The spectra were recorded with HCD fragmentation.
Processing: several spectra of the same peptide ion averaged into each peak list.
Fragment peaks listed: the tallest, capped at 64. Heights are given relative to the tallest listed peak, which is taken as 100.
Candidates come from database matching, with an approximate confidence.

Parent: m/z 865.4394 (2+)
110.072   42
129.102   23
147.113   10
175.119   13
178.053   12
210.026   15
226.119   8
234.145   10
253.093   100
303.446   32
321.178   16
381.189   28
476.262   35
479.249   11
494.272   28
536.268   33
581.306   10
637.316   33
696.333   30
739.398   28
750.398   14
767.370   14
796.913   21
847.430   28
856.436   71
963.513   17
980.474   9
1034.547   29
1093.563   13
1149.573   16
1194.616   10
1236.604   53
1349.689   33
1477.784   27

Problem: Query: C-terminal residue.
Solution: That is lysine (K).

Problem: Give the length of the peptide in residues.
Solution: 17 residues.

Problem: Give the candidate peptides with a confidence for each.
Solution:
* HDKLSDAVNLTGGTSSK (99%)

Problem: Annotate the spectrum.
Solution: immonium H (110.072), y1-18 (129.102), y1 (147.113), y2 (234.145), b2 (253.093), y3 (321.178), b3 (381.189), b4-18 (476.262), y5 (479.249), b4 (494.272), y6 (536.268), b5 (581.306), y7 (637.316), b6 (696.333), y15^2 (739.398), y8 (750.398), b7 (767.370), y16^2 (796.913), precursor-18^2 (856.436), y10 (963.513), b9 (980.474), y11 (1034.547), b10 (1093.563), y12 (1149.573), b11 (1194.616), y13 (1236.604), y14 (1349.689), y15 (1477.784)

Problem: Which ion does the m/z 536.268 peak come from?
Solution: The ion observed at m/z 536.268 is y6. It represents the last 6 residues (GGTSSK), charge 1+.

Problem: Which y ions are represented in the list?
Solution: y1, y2, y3, y5, y6, y7, y8, y10, y11, y12, y13, y14, y15 and y16.